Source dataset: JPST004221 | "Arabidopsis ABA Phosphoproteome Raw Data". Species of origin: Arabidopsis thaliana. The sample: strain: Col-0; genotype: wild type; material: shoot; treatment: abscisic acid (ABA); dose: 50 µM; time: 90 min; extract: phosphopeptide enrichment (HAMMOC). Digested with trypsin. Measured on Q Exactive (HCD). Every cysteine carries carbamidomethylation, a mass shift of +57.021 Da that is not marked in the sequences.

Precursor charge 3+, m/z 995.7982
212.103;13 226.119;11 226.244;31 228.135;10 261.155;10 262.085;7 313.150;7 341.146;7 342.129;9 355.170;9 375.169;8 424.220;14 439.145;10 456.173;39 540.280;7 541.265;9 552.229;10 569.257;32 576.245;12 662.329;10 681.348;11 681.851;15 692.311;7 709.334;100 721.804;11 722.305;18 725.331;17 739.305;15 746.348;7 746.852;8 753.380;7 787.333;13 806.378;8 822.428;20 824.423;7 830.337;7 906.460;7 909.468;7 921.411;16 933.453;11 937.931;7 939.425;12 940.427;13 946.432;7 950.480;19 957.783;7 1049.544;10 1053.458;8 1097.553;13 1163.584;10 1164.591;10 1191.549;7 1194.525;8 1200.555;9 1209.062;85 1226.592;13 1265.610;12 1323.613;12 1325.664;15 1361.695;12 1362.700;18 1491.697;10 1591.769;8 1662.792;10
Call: NPEDIPW(diox)AEAGADYVVESTGVFTDKDK
Match confidence: 0.35
Alternative assignments: none in contention
Measured neutral mass: 2984.373 Da
Identified fragments: 212.103 b2+; 313.150 a3+; 341.146 b3+; 342.129 int PED; 439.145 b4-NH3+; 456.173 b4+; 541.265 a5+; 552.229 b5-NH3+; 569.257 b5+; 753.380 y6+; 909.468 y8+; 957.783 y26+++; 1097.553 y10+; 1200.555 y22-NH3++; 1209.062 y22++; 1226.592 y11+; 1265.610 y23++; 1325.664 y12+